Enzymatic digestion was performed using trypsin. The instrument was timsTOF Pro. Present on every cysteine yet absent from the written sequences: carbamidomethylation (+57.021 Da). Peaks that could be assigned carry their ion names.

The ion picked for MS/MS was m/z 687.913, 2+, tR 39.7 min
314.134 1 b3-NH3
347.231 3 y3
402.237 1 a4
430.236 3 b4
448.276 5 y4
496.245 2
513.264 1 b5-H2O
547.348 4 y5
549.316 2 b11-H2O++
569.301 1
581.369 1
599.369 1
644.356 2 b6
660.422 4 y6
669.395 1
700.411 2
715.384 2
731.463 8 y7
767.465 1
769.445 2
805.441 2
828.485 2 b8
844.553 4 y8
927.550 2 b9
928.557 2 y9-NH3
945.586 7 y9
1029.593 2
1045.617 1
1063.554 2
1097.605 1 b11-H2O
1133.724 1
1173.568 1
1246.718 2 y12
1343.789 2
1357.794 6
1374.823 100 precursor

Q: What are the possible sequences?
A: KDSVTLALVTSLK
Assignment confidence: near certain
Other contenders: none close

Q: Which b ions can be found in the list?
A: b4, b6, b8 and b9.

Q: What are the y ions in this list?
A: y3, y4, y5, y6, y7, y8, y9 and y12.

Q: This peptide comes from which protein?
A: Chemotaxis protein MotB (SAMN05444388_11065, A0A1M5SNU0), residues 110 to 122 (shared; other genes: 1).